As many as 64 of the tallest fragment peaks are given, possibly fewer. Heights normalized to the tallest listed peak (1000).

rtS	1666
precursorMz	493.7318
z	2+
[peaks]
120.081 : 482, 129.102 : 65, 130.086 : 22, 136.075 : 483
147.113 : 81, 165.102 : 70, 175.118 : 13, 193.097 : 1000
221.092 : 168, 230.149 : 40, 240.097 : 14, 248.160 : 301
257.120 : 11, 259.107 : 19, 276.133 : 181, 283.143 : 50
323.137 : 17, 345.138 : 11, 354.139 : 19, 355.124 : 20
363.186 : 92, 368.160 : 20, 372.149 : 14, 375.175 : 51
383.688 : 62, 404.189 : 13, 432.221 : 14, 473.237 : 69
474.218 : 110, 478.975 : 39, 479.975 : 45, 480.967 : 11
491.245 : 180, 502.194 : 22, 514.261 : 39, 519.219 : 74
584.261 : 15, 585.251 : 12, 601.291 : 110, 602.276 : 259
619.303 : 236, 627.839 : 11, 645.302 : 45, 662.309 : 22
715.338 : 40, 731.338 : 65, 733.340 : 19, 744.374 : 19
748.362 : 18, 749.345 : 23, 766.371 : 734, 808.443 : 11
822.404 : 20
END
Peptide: GYFQQDTK
Assignment confidence: 0.99
Monoisotopic mass: 985.4505 Da
Explained intensity: 88%
Source protein: Lysophospholipid acyltransferase LPCAT4 (LPCAT4, Q643R3)
Residues: 377-384
Taxon: Homo sapiens
Measured neutral mass: 985.449 Da
Order not shown by the fragments: G1-Y2
Assigned peaks: 193.097 (a2) | 766.371 (y6) | 136.075 (imm(Y)) | 120.081 (imm(F)) | 248.160 (y2) | 602.276 (y5-17) | 619.303 (y5) | 276.133 (internal FQ) | 491.245 (y4) | 221.092 (b2) | 474.218 (y4-17) | 601.291 (y5-18) | 363.186 (y3) | 147.113 (y1) | 519.219 (internal FQQD) | 473.237 (y4-18) | 129.102 (y1-18) | 383.688 (y6^2) | 375.175 (y6-17^2) | 230.149 (y2-18) | 749.345 (y6-17) | 130.086 (y1-17) | 368.160 (b3) | 748.362 (y6-18) | 372.149 (internal QQD) | 404.189 (internal FQQ) | 345.138 (internal QDT)

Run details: Species: Homo sapiens. Note that fragmentation was by HCD.